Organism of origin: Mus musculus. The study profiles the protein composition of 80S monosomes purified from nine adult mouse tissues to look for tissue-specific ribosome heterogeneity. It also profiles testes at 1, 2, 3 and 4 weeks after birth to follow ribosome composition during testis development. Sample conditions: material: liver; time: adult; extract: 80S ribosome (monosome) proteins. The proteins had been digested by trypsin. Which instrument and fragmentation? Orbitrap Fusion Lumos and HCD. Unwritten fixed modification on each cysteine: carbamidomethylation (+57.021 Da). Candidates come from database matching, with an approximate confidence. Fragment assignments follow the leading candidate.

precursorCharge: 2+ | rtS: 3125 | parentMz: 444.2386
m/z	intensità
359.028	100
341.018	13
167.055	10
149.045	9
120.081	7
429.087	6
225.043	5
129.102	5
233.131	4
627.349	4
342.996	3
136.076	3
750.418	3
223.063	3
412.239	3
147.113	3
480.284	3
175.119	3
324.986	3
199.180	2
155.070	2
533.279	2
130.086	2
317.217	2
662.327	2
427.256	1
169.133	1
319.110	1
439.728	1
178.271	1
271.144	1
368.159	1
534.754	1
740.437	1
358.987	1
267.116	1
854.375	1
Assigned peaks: 147.113 y(1) +K; 317.217 y(3) +GL; 480.284 y(4) +Y; 627.349 y(5) +F; 740.437 y(6) +L; 129.102 y(1)-H2O; 130.086 y(1)-NH3; 233.131 a(2); 412.239 prec-CH4SO++; 120.081 imm(F); 136.076 imm(Y)
ID: M(ox)LFYGLK, probability 0.90
Calculated mass: 886.4623 Da
Error: +0.4 ppm
Share of listed intensity explained: 17%
Bond coverage: 5 of 6
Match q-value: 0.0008
Taxon: Mus musculus
Neutral mass: 886.463 Da
Order not shown by the fragments: G5-L6